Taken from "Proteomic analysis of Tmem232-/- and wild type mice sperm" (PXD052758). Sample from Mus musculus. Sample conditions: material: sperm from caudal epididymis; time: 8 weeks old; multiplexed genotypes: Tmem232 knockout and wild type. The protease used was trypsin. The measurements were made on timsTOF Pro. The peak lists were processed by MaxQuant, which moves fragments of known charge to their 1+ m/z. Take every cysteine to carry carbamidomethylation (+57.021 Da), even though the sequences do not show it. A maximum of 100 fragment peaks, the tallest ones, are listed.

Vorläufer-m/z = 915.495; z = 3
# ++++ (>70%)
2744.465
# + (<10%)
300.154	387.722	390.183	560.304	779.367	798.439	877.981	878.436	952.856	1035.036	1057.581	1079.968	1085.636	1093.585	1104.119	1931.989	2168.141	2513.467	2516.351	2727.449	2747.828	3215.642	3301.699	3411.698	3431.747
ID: LDAFLVLEQLRCNGVLEGIRICR
Estimated probability: 60%
Measured neutral mass: 2743.463 Da
Explained peaks:
300.154 → b3
387.722 → y6++
560.304 → b5
1035.036 → y17-NH3++
2168.141 → y18-NH3
2516.351 → y21
2744.465 → parent